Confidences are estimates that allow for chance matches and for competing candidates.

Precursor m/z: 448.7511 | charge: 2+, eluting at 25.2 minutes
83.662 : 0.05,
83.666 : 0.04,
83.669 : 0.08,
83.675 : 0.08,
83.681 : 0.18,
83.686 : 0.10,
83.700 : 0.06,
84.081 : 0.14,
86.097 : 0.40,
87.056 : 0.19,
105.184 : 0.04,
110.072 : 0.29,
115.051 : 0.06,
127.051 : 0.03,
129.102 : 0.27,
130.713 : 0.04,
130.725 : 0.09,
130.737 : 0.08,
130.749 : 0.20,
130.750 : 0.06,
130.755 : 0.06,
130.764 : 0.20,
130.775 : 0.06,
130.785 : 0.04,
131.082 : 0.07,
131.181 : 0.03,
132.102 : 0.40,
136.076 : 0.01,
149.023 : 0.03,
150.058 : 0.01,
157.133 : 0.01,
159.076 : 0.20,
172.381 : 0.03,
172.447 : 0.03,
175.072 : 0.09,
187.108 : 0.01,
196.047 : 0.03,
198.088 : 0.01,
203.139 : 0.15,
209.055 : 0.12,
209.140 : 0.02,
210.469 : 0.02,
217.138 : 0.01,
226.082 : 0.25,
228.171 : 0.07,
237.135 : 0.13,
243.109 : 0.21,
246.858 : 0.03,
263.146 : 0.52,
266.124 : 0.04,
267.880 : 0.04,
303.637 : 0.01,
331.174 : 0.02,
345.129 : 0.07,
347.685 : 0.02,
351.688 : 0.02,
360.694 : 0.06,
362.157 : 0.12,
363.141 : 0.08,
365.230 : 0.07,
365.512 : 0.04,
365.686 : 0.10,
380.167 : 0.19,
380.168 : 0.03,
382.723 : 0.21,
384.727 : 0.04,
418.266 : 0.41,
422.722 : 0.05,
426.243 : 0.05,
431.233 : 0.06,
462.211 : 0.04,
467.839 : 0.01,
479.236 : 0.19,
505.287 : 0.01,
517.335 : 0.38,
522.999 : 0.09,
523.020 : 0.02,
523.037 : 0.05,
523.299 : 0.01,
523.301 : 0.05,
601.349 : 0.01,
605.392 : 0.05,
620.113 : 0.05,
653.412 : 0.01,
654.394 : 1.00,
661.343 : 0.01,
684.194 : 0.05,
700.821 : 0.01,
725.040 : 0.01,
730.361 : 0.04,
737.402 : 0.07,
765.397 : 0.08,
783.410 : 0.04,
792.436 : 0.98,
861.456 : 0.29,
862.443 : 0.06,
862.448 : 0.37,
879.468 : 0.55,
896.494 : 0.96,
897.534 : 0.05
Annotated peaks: {"y1 +L": 132.102, "y2 +A": 203.139, "y4 +KS": 418.266, "y5 +V": 517.335, "y6 +H": 654.394, "b2 +NQ": 243.109, "b3 +H": 380.168, "b4 +V": 479.236, "b6(2+) +KS": 347.685, "b7 +A": 765.397, "y7-H2O(2+)": 382.723, "b2-NH3": 226.082, "b3-H2O": 362.157, "b3-NH3": 363.141, "b4-NH3": 462.211, "a1": 87.056, "a7": 737.402, "parent": 896.494, "HVK internal": 365.230, "K-NH3 immonium": 84.081, "L/I immonium": 86.097, "H immonium": 110.072}
Proposed peptide: NQHVKSAL
How sure: 99%
Modified residues: none; Theoretical neutral mass: 895.4876 Da; Precursor mass error: +0.1 ppm; Matched intensity: 45%; Cleavages seen: 5 of 7; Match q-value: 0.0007; Residues whose order the peaks leave open: N1-Q2, K5-S6

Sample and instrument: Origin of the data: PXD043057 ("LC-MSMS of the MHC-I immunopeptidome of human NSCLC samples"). Species of origin: Homo sapiens. The sample: material: lung tumor tissue; clinical group: non-small cell lung carcinoma; extract: MHC class I immunoprecipitation (W6/32), eluted peptides. The peptides went into the measurement without being digested by a protease. The measurements were made on orbitrap.